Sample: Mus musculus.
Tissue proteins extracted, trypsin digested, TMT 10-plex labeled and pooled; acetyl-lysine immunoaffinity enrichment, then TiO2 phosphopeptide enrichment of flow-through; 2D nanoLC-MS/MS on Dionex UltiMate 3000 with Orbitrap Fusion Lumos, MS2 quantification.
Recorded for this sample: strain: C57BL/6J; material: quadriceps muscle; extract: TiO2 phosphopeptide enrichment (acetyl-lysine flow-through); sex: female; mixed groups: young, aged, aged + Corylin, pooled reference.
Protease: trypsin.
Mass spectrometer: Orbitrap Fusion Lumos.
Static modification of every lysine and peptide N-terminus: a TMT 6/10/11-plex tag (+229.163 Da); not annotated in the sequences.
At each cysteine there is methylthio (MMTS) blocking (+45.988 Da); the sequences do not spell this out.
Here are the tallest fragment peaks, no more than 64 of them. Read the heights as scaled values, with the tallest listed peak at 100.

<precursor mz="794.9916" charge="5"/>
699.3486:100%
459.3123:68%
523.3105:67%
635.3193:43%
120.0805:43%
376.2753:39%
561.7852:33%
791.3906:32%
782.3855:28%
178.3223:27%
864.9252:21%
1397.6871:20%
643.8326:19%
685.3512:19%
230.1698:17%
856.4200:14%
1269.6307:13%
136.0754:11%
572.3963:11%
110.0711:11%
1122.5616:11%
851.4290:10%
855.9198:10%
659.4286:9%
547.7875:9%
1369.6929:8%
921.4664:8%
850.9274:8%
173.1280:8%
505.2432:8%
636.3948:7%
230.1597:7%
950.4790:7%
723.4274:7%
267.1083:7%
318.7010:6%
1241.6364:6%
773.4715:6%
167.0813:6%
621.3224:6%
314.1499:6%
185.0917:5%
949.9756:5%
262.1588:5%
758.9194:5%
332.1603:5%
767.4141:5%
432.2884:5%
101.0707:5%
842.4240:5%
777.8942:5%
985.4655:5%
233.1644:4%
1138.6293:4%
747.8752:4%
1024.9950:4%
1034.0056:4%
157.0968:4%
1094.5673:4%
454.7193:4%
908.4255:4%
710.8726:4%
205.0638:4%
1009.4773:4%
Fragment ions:
699.3486  b9++
459.3123  y2-CH4SO
523.3105  y2
635.3193  b8++
120.0805  immonium F
376.2753  y1
561.7852  b7++
791.3906  b11++
782.3855  b11-H2O++
864.9252  b12++
1397.6871  b9
230.1698  intact tag
856.4200  b12-H2O++ isotope
1269.6307  b8
136.0754  immonium Y
572.3963  y3-CH4SO
110.0711  immonium H
1122.5616  b7
855.9198  b12-H2O++
659.4286  y4-CH4SO
1369.6929  a9
921.4664  b13++
505.2432  b6++
636.3948  y3
230.1597  y2-CH4SO++
950.4790  b14++ isotope
723.4274  y4
267.1083  int(HE)
318.7010  y3++
1241.6364  a8
773.4715  y5-CH4SO
167.0813  int(PS-H2O)
314.1499  int(PSF-H2O)
185.0917  int(PS)
949.9756  b14++
262.1588  y2++
332.1603  int(PSF)
101.0707  immonium Q
1138.6293  y8-CH4SO
747.8752  b10++
157.0968  int(PS-CO)
1094.5673  a7
454.7193  b5++
908.4255  b5
205.0638  int(GM(ox))
1009.4773  b6
Best hit: FRCPETLFQPSFIGM(ox)ESAGIHETTYNSIM(ox)K (prob. 0.90)
Mods: oxidation on M15 and oxidation on M29; Molecular formula: C170[13C]8H274N40[15N]2O52S4; Monoisotopic mass: 3969.9179 Da; Matched intensity: 83%; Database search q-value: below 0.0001; Stretches of unproven order: F1-E5, M15-N26